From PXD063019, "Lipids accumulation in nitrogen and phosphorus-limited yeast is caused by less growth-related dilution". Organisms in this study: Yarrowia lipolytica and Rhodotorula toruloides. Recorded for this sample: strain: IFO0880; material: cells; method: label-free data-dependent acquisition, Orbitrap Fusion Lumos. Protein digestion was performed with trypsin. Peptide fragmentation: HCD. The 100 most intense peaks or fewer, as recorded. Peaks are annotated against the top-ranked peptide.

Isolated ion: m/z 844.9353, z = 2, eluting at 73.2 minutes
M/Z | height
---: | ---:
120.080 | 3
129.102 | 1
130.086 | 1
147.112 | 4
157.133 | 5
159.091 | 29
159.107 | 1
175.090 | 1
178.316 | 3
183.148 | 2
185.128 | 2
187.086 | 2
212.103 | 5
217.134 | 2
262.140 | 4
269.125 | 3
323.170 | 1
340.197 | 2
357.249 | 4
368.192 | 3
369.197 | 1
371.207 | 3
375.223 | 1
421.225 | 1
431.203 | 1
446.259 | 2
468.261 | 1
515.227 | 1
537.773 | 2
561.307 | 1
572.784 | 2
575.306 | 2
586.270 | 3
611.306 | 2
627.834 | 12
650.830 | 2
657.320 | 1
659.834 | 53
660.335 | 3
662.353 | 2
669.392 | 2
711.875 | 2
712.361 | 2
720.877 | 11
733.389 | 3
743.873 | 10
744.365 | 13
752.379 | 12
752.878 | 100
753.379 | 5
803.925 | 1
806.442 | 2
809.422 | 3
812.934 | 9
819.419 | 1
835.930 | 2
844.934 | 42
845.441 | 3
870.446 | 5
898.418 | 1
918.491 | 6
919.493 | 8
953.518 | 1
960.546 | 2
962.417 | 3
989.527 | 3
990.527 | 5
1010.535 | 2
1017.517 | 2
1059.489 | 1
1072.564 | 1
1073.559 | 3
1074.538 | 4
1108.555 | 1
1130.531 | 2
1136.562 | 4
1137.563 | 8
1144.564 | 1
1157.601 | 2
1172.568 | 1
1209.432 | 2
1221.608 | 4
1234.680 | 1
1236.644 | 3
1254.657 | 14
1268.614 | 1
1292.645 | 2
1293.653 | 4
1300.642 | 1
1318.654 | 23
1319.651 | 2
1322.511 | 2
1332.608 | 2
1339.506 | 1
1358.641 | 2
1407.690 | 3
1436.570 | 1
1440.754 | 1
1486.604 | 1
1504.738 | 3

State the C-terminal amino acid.
Lysine (K)

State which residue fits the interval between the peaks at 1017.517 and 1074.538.
Gap of 57.021 observed, consistent with residue mass 57.021 for glycine (G).

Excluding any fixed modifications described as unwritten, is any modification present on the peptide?
Yes, as follows: oxidation on M12.

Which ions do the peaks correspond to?
y1 147.11
y3 357.25
y5 561.31
y6 662.35
y7 733.39
y8 870.45
y9 1017.52
y10 1074.54
y10++ 537.77
y11 1221.61
y11++ 611.31
y12 1318.65
y12++ 659.83
y13 1504.74
y13++ 752.88
y14++ 809.42
b2 185.13
b3 371.21
b4 468.26
b7 819.42
b12 1332.61
y1-H2O 129.10
y1-NH3 130.09
y7-CH4SO 669.39
y9-CH4SO 953.52
y10-CH4SO 1010.54
y11-CH4SO 1157.60
y12-CH4SO 1254.66
y12-H2O 1300.64
y12-CH4SO++ 627.83
y12-H2O++ 650.83
y13-CH4SO++ 720.88
y13-H2O++ 743.87
y13-NH3++ 744.37
b12-CH4SO 1268.61
a2 157.13
precursor-CH4SO++ 812.93
precursor-H2O++ 835.93
precursor++ 844.93
imm. F 120.08
imm. W 159.09
y12++ 13C 660.34
y13++ 13C 753.38
precursor++ 13C 845.44
y12 13C 1319.65

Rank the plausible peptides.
{"ALWPFGFHATGM(ox)PIK": "firm, 99%"}

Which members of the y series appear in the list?
y1, y3, y5, y6, y7, y8, y9, y10, y11, y12, y13 and y14.

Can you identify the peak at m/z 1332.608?
The peak at m/z 1332.608 belongs to b12, i.e. the first 12 residues (ALWPFGFHATGM), charge 1+.

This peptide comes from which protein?
leucine--tRNA ligase (Rt10032_c11g4397, A0A511KJ46, Rhodotorula toruloides), residues 116 to 130; it is shared, with other genes numbering 2.

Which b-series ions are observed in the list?
b2, b3, b4, b7 and b12.